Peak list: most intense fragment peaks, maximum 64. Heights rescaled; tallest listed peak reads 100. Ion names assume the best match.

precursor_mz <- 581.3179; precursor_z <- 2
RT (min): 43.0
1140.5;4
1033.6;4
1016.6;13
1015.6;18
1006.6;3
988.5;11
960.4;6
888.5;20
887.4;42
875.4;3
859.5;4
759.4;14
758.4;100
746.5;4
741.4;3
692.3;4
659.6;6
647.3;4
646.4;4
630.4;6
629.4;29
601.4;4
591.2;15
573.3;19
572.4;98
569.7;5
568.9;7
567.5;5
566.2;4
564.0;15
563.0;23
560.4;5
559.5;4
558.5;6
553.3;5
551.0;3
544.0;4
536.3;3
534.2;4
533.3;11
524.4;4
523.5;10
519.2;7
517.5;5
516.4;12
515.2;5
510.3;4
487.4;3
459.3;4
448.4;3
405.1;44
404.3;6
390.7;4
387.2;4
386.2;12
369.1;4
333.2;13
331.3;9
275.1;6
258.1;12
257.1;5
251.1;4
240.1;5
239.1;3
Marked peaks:
b6 758.4
parent-H2O++ 572.4
b7 887.4
b5 629.4
b8 1015.6
y6 759.4
b8 13C 1016.6
b4 516.4
y2-NH3 or y4-H2O++ 258.1
b3-NH3 or y3-H2O 386.2
y4 533.3
b5 13C 630.4
y2 275.1
y3 404.3
y8-NH3 960.4
b4 13C 517.5
y2-H2O 257.1
y4-H2O 515.2
a7 859.5
y5 646.4
a5 601.4
y4 13C 534.2
b2-NH3 239.1
Best hit: [+27.9949]-RAFLIEEQK
P(correct): 80%
Runners-up: none in contention

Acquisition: The biological source of the sample is Homo sapiens. Conditions of this sample: strain: JVM-3; material: cells; treatment: Siglec-7(R124A)-Fc binding-deficient control bait; extract: streptavidin pull-down of proximity-biotinylated proteins. Digestion was done with trypsin. Peptides were fragmented with CID and the spectra were recorded on LTQ Orbitrap Elite. Low-resolution MS/MS; allow 0.5 m/z on fragment masses.